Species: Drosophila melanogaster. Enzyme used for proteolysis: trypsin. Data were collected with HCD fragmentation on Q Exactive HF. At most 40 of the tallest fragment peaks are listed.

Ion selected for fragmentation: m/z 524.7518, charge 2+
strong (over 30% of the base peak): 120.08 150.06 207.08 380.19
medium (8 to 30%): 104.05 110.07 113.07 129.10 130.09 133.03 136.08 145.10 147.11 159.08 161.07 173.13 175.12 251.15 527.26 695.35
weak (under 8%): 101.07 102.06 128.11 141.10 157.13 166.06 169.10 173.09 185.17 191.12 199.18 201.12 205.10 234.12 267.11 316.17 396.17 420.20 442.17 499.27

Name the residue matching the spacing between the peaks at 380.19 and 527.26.
The residue mass of phenylalanine (F) is 147.07, which matches the gap of 147.07.

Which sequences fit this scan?
LHEFPAFGM
Posterior probability: 0.99

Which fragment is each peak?
150.06 [y1]; 207.08 [y2]; 251.15 [b2]; 380.19 [b3]; 527.26 [b4]; 695.35 [b6]; 499.27 [a4]; 141.10 [int. PA-CO]; 169.10 [int. PA]; 205.10 [int. FG]; 267.11 [int. HE]; 316.17 [int. FPA]; 102.06 [immonium E]; 104.05 [immonium M]; 110.07 [immonium H]; 120.08 [immonium F]

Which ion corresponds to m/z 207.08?
m/z 207.08 represents y2, namely the last 2 residues (GM), charge 1+.